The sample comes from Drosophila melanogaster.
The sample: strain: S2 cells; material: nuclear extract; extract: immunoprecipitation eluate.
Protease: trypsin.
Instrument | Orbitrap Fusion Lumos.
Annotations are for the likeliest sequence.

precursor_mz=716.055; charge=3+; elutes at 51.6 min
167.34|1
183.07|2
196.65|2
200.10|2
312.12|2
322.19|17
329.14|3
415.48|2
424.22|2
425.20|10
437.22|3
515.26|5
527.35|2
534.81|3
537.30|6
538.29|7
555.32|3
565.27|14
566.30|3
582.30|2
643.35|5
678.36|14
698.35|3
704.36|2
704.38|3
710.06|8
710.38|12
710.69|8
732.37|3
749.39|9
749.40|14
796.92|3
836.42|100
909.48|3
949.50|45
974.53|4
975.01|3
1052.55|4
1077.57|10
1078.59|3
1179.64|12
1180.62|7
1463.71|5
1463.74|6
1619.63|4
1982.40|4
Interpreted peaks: {"y2 +FR": 322.19, "y3 +D": 437.22, "y4 +Q": 565.27, "y5 +I": 678.36, "y6 +A": 749.40, "y7 +S": 836.42, "y8 +I": 949.50, "y9 +Q": 1077.57, "y13": 1463.74, "y13++": 732.37, "b2 +QA": 200.10, "b3 +E": 329.14, "b5 +LL": 555.32, "b2-NH3": 183.07, "b3-NH3": 312.12, "b4-H2O": 424.22, "b4-NH3": 425.20, "b5-H2O": 537.30, "b5-NH3": 538.29, "b10-NH3": 1052.55, "b11-H2O": 1179.64, "b11-NH3": 1180.62, "precursor-H2O+++": 710.06, "precursor-NH3+++": 710.38}
Possible identities: {"QAELLKPTSTQISAIQDFR": "99%"}
PTMs: none | Theoretical neutral mass: 2145.1430 Da | Intensity explained: 80% | Backbone bonds with an ion: 12 of 18 | Protein match: Adenylyl cyclase-associated protein (capt, Q9VPX6) | Position in protein: 419-437 | Organism: Drosophila melanogaster | Precursor neutral mass: 2145.143 Da